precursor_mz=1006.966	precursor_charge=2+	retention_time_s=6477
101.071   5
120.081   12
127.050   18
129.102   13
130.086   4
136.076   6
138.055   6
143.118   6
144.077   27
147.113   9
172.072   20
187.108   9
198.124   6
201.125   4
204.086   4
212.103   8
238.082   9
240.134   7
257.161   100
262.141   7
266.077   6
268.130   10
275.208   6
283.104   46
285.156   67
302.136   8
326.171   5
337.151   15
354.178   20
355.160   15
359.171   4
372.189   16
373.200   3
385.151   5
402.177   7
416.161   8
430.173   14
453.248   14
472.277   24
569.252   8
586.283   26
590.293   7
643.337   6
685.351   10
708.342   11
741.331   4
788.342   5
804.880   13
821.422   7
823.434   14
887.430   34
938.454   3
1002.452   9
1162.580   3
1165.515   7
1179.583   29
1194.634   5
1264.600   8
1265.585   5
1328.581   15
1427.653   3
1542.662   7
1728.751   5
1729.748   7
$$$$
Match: (+57.02)-NLSVDVYYDPM(+15.99)GNPLDK (fair)
Observed mass: 2011.917 Da
Peak identities:
- y1, 147.113
- y2, 262.141
- y4, 472.277
- y6, 643.337
- y8, 887.430
- y9, 1002.452
- y10, 1165.515
- y11, 1328.581
- y12, 1427.653
- y13, 1542.662
- b1, 172.072
- b2, 285.156
- b3, 372.189
- b5, 586.283
- b6, 685.351
- y1-H2O, 129.102
- y1-NH3, 130.086
- y8-CH4SO, 823.434
- y9-CH4SO, 938.454
- b2-NH3, 268.130
- b3-H2O, 354.178
- b3-NH3, 355.160
- b4-H2O, 453.248
- b5-NH3, 569.252
- a1, 144.077
- a2, 257.161
- internal SV, 187.108
- internal LS, 201.125
- internal NP, 212.103
- internal SVD, 302.136
- internal PLD, 326.171
- internal PM(+15.99)GN, 416.161
- imm Y, 136.076

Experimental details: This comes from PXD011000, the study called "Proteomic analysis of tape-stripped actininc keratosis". The origin of the sample is Homo sapiens. Sample details: material: skin stratum corneum (tape strip); clinical group: actinic keratosis lesion. Digestion: trypsin. Mass spectrometer: Q Exactive. Fragmentation method: HCD.